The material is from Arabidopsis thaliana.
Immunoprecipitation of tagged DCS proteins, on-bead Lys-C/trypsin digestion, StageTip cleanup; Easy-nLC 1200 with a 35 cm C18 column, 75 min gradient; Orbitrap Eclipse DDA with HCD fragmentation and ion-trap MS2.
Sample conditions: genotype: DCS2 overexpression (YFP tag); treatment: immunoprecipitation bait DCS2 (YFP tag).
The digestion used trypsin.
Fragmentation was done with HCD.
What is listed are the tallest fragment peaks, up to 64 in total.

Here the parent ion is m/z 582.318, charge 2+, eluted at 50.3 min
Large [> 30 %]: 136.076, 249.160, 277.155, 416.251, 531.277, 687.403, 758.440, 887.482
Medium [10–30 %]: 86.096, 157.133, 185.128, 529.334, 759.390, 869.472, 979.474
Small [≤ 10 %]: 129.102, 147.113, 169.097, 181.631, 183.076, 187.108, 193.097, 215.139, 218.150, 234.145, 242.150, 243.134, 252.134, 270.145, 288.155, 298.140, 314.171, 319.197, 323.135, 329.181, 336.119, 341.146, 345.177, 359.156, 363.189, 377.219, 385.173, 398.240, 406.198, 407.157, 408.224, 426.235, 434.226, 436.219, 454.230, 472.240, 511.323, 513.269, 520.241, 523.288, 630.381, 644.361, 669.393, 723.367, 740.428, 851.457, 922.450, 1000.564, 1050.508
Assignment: YLEAGTLPTAK 0.99
Mods: none
Theoretical neutral mass: 1162.6234 Da
Share of listed intensity explained: 70%
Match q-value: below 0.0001
Neutral mass: 1162.621 Da
Matched peaks:
ion	m/z
imm L/I	86.10
y1-H2O	129.10
imm Y	136.08
y1	147.11
internal TL	215.14
y2	218.15
internal LE	243.13
a2	249.16
internal PTA-H2O	252.13
internal PTA	270.15
b2	277.16
internal LEA	314.17
y3	319.20
internal EAGT	359.16
y4-H2O	398.24
b3	406.20
y4	416.25
y5-H2O	511.32
y5	529.33
y6	630.38
y7-H2O	669.39
y7	687.40
y8-H2O	740.43
y8	758.44
y9-H2O	869.47
y9	887.48
y10	1000.56